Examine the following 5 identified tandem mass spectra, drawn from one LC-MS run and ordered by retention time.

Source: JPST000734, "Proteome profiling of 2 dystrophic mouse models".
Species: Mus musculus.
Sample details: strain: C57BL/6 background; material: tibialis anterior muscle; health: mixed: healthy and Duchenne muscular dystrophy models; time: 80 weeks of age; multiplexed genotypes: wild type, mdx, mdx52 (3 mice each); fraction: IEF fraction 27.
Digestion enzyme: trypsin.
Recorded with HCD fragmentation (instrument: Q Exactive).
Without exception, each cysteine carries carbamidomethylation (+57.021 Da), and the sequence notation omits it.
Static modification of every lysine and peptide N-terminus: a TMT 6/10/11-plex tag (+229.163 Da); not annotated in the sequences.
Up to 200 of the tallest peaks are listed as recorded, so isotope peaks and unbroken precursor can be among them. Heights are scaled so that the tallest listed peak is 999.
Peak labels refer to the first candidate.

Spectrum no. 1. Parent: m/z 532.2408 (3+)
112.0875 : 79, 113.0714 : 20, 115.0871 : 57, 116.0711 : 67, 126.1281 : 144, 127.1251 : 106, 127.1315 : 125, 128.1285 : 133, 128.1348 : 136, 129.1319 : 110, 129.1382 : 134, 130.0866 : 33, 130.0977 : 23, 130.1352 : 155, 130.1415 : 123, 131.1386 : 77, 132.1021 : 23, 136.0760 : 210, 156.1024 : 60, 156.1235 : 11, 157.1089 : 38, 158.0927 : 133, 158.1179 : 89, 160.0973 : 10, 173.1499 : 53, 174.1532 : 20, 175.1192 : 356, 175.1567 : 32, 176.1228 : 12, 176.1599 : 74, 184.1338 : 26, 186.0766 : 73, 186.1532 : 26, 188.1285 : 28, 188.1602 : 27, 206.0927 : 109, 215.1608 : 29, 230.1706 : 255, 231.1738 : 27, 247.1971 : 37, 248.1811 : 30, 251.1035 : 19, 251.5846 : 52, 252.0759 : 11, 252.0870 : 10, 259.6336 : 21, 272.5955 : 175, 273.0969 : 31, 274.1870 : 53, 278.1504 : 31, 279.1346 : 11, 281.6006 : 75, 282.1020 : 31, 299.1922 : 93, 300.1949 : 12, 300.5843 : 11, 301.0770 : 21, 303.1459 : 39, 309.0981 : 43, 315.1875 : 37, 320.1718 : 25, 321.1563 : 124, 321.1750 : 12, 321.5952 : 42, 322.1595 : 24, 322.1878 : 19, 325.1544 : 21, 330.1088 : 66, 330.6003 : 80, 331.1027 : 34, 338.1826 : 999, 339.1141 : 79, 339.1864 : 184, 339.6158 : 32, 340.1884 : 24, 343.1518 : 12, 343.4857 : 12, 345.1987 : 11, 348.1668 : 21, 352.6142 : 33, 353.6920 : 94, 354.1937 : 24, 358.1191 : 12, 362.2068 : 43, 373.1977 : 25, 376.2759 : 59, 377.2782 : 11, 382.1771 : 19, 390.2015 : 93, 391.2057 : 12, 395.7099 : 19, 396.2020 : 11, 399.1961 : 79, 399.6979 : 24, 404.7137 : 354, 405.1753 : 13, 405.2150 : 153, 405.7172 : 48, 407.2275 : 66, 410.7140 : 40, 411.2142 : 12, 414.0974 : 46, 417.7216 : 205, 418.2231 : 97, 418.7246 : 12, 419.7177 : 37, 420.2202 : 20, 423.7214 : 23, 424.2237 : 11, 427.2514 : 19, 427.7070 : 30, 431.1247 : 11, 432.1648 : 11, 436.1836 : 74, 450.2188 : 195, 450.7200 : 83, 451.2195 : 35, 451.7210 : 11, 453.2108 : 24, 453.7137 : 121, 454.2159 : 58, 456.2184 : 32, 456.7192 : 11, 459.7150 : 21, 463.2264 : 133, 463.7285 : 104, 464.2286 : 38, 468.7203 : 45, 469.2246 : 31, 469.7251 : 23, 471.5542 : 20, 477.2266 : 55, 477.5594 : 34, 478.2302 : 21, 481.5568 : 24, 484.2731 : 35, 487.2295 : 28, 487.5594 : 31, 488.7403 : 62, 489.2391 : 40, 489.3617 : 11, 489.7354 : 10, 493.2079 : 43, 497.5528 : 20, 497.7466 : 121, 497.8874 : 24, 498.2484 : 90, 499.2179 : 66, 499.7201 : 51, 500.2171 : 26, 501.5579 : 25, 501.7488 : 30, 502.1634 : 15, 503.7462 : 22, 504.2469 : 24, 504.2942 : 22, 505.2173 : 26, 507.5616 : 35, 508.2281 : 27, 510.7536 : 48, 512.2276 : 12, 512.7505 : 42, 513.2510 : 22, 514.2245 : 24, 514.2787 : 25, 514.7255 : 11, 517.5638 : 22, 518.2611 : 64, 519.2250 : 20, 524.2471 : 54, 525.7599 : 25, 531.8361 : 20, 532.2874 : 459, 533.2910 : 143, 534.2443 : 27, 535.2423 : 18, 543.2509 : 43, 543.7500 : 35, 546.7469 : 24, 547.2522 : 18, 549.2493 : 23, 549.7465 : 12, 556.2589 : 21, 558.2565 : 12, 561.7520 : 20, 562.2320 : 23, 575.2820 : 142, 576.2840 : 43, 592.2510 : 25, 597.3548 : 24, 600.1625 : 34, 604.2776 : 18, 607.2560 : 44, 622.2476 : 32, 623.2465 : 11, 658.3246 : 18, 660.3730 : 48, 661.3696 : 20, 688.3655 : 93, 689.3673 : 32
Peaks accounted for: y2 = 338.1826, y1 = 175.1192, cleaved tag = 230.1706, imm(Y) = 136.0760, y2 13C = 339.1864, reporter = 130.1352, reporter = 126.1281, reporter = 128.1348, reporter = 129.1382, y1-NH3 = 158.0927, reporter = 128.1285, reporter = 127.1315, y2-NH3 = 321.1563, reporter = 130.1415, reporter = 129.1319, reporter = 127.1251, b1 = 390.2015, y5-NH3++ = 330.6003, imm(R-NH3) = 112.0875, y5++ = 339.1141, reporter = 131.1386, y3-NH3 = 436.1836, y5-H2O++ = 330.1088, b2 = 518.2611, y4 = 524.2471, a1 = 362.2068, y1-H2O = 157.1089, y5-NH3++ 13C = 331.1027, y5++ 13C = 339.6158, cleaved tag 13C = 231.1738, y2-H2O = 320.1718, y2-NH3 13C = 322.1595, y3 = 453.2108, y2 13C2 = 340.1884, y1 13C = 176.1228, y2-H2O 13C = 321.1750, b1 13C = 391.2057, int(LVS) = 300.1949, y7++ = 432.1648
What it could be:
#1 CQTLVSDADYR plus a calcium ion in place of two protons (+37.947 Da), site not determined (confidence 0.90)
Protein match: Nebulin (Neb, A0A571BF58)

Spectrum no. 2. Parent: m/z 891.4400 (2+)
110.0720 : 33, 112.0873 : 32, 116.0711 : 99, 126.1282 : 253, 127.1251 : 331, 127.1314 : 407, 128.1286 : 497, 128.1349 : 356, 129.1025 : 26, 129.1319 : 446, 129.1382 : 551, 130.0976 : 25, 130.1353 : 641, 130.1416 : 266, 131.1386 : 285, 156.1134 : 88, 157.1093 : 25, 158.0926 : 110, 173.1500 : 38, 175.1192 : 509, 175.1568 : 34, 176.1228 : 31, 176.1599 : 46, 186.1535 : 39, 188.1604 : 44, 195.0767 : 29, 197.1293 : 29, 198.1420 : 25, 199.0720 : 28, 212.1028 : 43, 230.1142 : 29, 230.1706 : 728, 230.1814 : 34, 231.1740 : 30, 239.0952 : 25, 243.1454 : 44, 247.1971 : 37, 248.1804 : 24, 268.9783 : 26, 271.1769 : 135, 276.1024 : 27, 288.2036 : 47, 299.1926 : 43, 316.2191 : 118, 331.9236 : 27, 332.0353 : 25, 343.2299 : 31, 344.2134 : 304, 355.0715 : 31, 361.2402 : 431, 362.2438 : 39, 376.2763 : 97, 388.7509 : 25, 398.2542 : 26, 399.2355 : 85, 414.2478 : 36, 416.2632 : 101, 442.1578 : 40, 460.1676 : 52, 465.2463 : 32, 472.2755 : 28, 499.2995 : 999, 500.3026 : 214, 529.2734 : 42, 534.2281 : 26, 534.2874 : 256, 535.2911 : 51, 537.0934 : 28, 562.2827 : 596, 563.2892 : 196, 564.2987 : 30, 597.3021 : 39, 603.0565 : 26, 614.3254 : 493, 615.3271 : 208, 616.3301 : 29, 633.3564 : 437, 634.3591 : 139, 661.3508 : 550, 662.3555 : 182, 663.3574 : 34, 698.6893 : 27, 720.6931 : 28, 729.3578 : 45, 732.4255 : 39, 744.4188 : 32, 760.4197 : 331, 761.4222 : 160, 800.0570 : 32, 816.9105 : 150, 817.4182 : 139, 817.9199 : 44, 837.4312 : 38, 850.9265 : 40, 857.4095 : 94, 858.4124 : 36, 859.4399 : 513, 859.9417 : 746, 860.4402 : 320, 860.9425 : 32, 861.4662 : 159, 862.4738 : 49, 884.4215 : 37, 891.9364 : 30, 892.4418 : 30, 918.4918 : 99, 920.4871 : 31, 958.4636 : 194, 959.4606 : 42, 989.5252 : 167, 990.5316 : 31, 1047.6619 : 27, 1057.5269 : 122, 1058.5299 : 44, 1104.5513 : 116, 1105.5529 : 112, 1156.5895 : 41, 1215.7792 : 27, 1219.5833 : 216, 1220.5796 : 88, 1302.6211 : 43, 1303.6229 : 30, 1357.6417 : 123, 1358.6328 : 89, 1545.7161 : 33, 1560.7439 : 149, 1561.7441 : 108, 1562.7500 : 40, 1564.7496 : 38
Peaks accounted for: y4-CH4SO = 499.2995, precursor-CH4SO++ 13C = 859.9417, cleaved tag = 230.1706, reporter = 130.1353, b2 = 562.2827, reporter = 129.1382, b3 = 661.3508, precursor-CH4SO++ = 859.4399, y1 = 175.1192, reporter = 128.1286, y5-CH4SO = 614.3254, reporter = 129.1319, a3 = 633.3564, reporter = 127.1314, reporter = 128.1349, reporter = 127.1251, b4 = 760.4197, precursor-CH4SO++ 13C2 = 860.4402, b1 = 344.2134, reporter = 131.1386, reporter = 130.1416, a2 = 534.2874, reporter = 126.1282, b9 = 1219.5833, y4-CH4SO 13C = 500.3026, y5-CH4SO 13C = 615.3271, b2 13C = 563.2892, y9-CH4SO = 958.4636, b3 13C = 662.3555, b7 = 989.5252, b4 13C = 761.4222, b5 = 861.4662, a3 13C = 634.3591, y2-NH3 = 271.1769, y10-CH4SO = 1057.5269, a1 = 316.2191, b8 = 1104.5513, b8 13C = 1105.5529, y1-NH3 = 158.0926, y3 = 416.2632, b6 = 918.4918, y8-CH4SO = 857.4095, b9 13C = 1220.5796, y3-NH3 = 399.2355, a2 13C = 535.2911, b5 13C = 862.4738, y2 = 288.2036, y6-CH4SO = 729.3578, y10-CH4SO 13C = 1058.5299, int(TGA-H2O) = 212.1028, b10-CH4SO = 1302.6211, y9-CH4SO 13C = 959.4606, y11-CH4SO = 1156.5895, a4 = 732.4255, y8-CH4SO 13C = 858.4124, b3 13C2 = 663.3574, precursor-CH4SO++ 13C3 = 860.9425, imm(R-NH3) = 112.0873, b7 13C = 990.5316, y1 13C = 176.1228, cleaved tag 13C = 231.1740, b10-CH4SO 13C = 1303.6229, y5-CH4SO 13C2 = 616.3301, int(TGA) = 230.1142, y3-H2O = 398.2542, y1-H2O = 157.1093
What it could be:
#1 NW(diox)VVTGADDM(ox)QIR (confidence 0.90)
Precursor error: +2.1 ppm
Protein match: Coatomer subunit beta' (Copb2, O55029)
Location: 70-82

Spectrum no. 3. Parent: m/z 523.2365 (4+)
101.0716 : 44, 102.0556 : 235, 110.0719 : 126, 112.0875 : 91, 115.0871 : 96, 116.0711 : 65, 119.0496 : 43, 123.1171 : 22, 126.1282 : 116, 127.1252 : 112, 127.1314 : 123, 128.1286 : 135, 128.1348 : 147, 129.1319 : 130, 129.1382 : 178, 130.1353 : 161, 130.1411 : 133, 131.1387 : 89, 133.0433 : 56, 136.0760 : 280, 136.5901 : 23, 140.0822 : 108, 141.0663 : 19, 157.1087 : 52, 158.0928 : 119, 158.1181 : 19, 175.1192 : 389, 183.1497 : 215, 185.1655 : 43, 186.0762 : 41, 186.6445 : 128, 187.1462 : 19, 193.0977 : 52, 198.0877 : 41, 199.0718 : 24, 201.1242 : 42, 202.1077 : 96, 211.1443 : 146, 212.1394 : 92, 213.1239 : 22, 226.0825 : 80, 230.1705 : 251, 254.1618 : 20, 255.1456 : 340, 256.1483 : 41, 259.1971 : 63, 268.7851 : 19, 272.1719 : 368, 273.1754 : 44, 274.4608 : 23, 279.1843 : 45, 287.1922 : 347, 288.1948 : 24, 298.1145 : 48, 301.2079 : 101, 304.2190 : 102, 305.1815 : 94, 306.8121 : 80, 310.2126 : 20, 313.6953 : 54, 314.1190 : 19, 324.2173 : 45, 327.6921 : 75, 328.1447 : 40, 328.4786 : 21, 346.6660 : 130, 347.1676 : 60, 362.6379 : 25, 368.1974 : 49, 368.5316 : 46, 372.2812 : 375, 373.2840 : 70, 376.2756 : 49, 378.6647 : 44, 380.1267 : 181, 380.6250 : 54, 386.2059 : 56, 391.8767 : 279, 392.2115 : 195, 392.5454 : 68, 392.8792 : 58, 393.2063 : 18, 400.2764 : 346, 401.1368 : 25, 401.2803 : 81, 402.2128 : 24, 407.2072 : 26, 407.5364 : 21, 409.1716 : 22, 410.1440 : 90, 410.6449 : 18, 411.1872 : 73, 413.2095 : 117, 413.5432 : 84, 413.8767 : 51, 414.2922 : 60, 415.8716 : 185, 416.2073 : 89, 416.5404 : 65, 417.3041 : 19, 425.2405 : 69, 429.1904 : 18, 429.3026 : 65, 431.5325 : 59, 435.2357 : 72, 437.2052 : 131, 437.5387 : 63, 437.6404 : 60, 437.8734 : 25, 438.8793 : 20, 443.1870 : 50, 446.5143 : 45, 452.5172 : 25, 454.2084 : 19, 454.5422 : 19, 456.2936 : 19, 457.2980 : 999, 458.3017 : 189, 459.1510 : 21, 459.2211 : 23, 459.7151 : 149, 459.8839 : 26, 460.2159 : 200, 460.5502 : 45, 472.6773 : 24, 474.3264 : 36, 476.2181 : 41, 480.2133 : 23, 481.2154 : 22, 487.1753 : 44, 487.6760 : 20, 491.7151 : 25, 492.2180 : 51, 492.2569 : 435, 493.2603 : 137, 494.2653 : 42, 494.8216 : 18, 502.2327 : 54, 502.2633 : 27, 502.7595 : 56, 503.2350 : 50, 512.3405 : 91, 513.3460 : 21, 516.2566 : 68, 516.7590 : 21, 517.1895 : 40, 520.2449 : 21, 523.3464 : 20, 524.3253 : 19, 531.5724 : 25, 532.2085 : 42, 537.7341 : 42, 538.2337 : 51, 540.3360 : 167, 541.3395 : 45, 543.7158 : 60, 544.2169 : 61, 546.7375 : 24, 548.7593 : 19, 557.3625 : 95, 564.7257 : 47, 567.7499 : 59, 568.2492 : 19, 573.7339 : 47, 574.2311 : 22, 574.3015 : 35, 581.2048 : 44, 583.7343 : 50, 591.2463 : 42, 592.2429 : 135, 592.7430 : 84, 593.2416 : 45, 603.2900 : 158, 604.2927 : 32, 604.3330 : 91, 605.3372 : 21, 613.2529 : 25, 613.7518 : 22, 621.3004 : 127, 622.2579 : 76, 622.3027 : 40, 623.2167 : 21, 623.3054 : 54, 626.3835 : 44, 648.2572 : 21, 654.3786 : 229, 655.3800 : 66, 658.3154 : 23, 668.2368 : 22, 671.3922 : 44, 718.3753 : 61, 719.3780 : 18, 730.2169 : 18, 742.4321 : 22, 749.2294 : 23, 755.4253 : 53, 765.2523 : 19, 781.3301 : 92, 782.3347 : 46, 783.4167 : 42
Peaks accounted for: b3 = 457.2980, y4 = 492.2569, y1 = 175.1192, a2 = 372.2812, y2 = 272.1719, b1 = 287.1922, b2 = 400.2764, y2-NH3 = 255.1456, imm(Y) = 136.0760, cleaved tag = 230.1705, imm(E) = 102.0556, b5-CH4SO = 654.3786, int(PL-CO) = 183.1497, b3 13C = 458.3017, reporter = 129.1382, b4-CH4SO = 540.3360, reporter = 130.1353, y5-H2O = 603.2900, reporter = 128.1348, int(PL) = 211.1443, y4 13C = 493.2603, reporter = 128.1286, reporter = 130.1411, reporter = 129.1319, y5 = 621.3004, reporter = 127.1314, y1-NH3 = 158.0928, reporter = 126.1282, reporter = 127.1252, y6 = 781.3301, imm(R-NH3) = 112.0875, b4 = 604.3330, reporter = 131.1387, b2 13C = 401.2803, y10++ = 622.2579, y3 = 435.2357, a2 13C = 373.2840, b5-CH4SO 13C = 655.3800, a3 = 429.3026, a1 = 259.1971, b5 = 718.3753, imm(C(cam)) = 133.0433, y1-H2O = 157.1087, y9++ = 573.7339, y9-H2O++ = 564.7257, y6 13C = 782.3347, b4-CH4SO 13C = 541.3395, y2 13C = 273.1754, b6-CH4SO = 783.4167, y4 13C2 = 494.2653, y2-NH3 13C = 256.1483, y5 13C = 622.3027, y8++ = 517.1895, y5-H2O 13C = 604.2927, y10-H2O++ = 613.2529, b1 13C = 288.1948, y2++ = 136.5901, y10-H2O++ 13C = 613.7518, y9++ 13C = 574.2311, b4 13C = 605.3372, int(PLVD(ca)C) = 623.2167, y2-H2O = 254.1618, int(PLV) = 310.2126, b5 13C = 719.3780
What it could be:
#1 GIGM(ox)NEPLVDCEGYPR, carrying a calcium ion in place of two protons (+37.947 Da) at an undetermined site (confidence 0.90)
Protein match: 26S proteasome non-ATPase regulatory subunit 9 (Psmd9, Q9CR00)
Location: 49-64

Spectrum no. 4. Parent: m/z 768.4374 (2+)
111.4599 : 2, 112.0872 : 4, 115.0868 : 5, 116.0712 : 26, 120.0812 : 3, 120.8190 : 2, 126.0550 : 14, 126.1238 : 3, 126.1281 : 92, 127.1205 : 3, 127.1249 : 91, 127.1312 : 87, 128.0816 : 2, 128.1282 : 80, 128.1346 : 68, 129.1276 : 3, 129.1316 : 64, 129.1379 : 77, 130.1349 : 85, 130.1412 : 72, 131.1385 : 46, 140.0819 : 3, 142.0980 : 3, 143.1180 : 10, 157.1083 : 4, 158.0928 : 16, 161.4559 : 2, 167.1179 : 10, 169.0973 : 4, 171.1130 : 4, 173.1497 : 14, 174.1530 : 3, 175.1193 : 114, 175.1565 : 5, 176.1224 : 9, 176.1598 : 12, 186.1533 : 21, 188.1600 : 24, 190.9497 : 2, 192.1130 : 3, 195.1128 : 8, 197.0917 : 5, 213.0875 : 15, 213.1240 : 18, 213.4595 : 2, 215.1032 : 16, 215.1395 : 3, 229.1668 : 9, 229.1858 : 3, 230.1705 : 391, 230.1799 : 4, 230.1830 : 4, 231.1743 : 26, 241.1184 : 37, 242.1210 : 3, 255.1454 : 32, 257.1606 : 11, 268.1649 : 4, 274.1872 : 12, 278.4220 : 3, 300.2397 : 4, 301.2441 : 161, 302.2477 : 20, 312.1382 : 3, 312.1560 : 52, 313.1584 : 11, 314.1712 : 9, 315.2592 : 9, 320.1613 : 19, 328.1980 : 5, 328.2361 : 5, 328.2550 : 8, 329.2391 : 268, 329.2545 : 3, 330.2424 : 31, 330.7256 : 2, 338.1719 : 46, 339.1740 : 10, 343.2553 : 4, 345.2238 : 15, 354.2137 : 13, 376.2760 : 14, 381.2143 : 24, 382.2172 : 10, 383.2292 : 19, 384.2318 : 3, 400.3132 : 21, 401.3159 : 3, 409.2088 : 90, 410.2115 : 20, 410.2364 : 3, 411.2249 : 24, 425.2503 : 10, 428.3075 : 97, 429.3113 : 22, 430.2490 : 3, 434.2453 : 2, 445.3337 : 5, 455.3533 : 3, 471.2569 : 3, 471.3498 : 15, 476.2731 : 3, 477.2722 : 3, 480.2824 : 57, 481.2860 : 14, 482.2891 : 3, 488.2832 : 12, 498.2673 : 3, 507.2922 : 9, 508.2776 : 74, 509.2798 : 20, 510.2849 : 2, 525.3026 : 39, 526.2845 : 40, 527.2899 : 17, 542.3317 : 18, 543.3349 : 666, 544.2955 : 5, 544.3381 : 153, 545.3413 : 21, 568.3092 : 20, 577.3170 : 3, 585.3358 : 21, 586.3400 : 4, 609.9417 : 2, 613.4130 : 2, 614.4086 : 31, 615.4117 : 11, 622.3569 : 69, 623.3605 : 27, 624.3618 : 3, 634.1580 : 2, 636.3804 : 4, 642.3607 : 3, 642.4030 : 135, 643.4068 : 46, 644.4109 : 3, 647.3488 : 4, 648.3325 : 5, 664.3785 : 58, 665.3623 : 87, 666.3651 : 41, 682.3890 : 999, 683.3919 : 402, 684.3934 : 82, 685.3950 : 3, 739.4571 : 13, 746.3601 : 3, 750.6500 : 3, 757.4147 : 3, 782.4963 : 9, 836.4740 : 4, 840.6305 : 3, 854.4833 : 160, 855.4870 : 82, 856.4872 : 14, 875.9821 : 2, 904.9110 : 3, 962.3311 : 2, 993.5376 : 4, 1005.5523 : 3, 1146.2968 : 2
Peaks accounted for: y6 = 682.3890, b3 = 543.3349, y6 13C = 683.3919, cleaved tag = 230.1705, b1 = 329.2391, a1 = 301.2441, b6 = 854.4833, b3 13C = 544.3381, b4 = 642.4030, y1 = 175.1193, b2 = 428.3075, reporter = 126.1281, reporter = 127.1249, int(VPDP) = 409.2088, reporter = 127.1312, y6-NH3 = 665.3623, reporter = 130.1349, b6 13C = 855.4870, y6 13C2 = 684.3934, reporter = 128.1282, reporter = 129.1379, int(PPE(me)AV) = 508.2776, reporter = 130.1412, reporter = 128.1346, reporter = 129.1316, y6-H2O = 664.3785, int(DVP) = 312.1560, b4 13C = 643.4068, int(PPE(me)) = 338.1719, reporter = 131.1385, y6-NH3 13C = 666.3651, int(PE(me)) = 241.1184, b1 13C = 330.2424, a4 = 614.4086, cleaved tag 13C = 231.1743, int(VDVP) = 411.2249, b2 13C = 429.3113, a2 = 400.3132, y5 = 585.3358, b3 13C2 = 545.3413, int(VPDP) 13C = 410.2115, int(PPE(me)AV) 13C = 509.2798, a1 13C = 302.2477, y5-NH3 = 568.3092, int(PPE(me)-H2O) = 320.1613, int(PE(me)-CO) = 213.1240, int(VD) = 215.1032, y1-NH3 = 158.0928, y3 = 345.2238, int(PD) = 213.0875, b6 13C2 = 856.4872, b5 = 739.4571, y4 = 488.2832, y2 = 274.1872, int(DVP) 13C = 313.1584, y2-NH3 = 257.1606, a4 13C = 615.4117, int(PP-CO) = 167.1179, int(AV-CO) = 143.1180, int(PPE(me)) 13C = 339.1740, int(VDV) = 314.1712, y1 13C = 176.1224, int(PP) = 195.1128, y3-NH3 = 328.1980, y1-H2O = 157.1083, y5 13C = 586.3400, y9 = 993.5376, b6-H2O = 836.4740, imm(R-NH3) = 112.0872, int(AV) = 171.1130, a2 13C = 401.3159, b4 13C2 = 644.4109, reporter = 126.1238, reporter = 129.1276, y4-NH3 = 471.2569, y6 13C3 = 685.3950, reporter = 127.1205, int(PE(me)) 13C = 242.1210, int(PPE(me)AV) 13C2 = 510.2849
What it could be:
#1 VVDVPDPPE(me)AVR (confidence 0.90)
Precursor error: +2.9 ppm
Protein match: Myosin-binding protein C, fast-type (Mybpc2, Q5XKE0)
Location: 630-641

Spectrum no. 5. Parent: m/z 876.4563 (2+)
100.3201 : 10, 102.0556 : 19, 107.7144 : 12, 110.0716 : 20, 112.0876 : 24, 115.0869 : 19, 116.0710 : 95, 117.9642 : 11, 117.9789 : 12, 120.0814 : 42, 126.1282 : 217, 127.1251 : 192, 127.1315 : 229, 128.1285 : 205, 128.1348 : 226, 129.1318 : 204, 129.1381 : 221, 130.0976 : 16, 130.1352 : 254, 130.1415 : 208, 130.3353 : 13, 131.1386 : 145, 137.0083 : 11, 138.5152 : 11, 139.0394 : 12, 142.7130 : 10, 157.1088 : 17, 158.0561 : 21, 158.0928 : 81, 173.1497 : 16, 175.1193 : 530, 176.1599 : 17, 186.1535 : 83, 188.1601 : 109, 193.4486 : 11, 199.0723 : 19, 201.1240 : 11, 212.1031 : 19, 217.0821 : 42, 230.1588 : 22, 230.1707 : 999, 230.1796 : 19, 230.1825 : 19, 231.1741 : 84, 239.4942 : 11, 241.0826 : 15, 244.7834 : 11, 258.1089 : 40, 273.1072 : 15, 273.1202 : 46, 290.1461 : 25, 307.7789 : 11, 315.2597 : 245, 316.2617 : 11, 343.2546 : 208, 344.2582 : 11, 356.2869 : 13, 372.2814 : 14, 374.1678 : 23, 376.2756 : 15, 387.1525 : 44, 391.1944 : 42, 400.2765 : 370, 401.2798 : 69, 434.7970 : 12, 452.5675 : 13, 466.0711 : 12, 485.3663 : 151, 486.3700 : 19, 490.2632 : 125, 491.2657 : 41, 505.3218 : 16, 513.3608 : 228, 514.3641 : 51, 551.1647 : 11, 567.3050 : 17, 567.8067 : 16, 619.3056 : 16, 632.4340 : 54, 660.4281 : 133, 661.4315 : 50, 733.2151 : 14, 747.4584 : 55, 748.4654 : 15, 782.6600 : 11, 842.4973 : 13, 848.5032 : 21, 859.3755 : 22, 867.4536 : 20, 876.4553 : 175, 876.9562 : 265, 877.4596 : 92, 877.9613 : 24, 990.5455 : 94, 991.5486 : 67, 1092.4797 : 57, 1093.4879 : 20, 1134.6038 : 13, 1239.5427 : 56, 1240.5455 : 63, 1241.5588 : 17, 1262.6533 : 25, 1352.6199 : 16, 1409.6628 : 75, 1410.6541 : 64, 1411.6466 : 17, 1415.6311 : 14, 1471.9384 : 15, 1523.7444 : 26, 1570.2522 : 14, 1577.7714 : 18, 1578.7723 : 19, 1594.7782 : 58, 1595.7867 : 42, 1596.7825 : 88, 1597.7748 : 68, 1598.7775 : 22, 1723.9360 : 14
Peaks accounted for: cleaved tag = 230.1707, y1 = 175.1193, b2 = 400.2765, precursor++ 13C = 876.9562, reporter = 130.1352, a1 = 315.2597, reporter = 127.1315, b3 = 513.3608, reporter = 128.1348, reporter = 129.1381, reporter = 126.1282, b1 = 343.2546, reporter = 130.1415, reporter = 128.1285, reporter = 129.1318, reporter = 127.1251, precursor++ = 876.4553, a3 = 485.3663, reporter = 131.1386, b4 = 660.4281, y4 = 490.2632, b7 = 990.5455, precursor++ 13C2 = 877.4596, cleaved tag 13C = 231.1741, y1-NH3 = 158.0928, y12 = 1409.6628, b2 13C = 401.2798, b7 13C = 991.5486, y12 13C = 1410.6541, y10 13C = 1240.5455, y9 = 1092.4797, y10 = 1239.5427, b5 = 747.4584, a4 = 632.4340, b3 13C = 514.3641, b4 13C = 661.4315, y2-NH3 = 273.1202, int(ENE(me)) = 387.1525, int(SE) = 217.0821, imm(F) = 120.0814, y3 = 391.1944, y4 13C = 491.2657, int(NE(me)) = 258.1089, y2 = 290.1461, b9 = 1262.6533, precursor++ 13C3 = 877.9613, imm(R-NH3) = 112.0876, y3-NH3 = 374.1678, y7-NH3 = 859.3755, precursor-H2O++ = 867.4536, y9 13C = 1093.4879, a3 13C = 486.3700, imm(E) = 102.0556, int(SE-H2O) = 199.0723, y1-H2O = 157.1088, y12 13C2 = 1411.6466, y10 13C2 = 1241.5588, y5 = 619.3056, int(E(me)E) = 273.1072, b5 13C = 748.4654, a2 = 372.2814, a1 13C = 316.2617, int(VT) = 201.1240, b1 13C = 344.2582
What it could be:
#1 IGIFSENE(me)EVTDR (confidence 0.90)
Precursor error: +2.3 ppm
Protein match: Sarcoplasmic/endoplasmic reticulum calcium ATPase 1 (Atp2a1, Q8R429)
Location: 639-651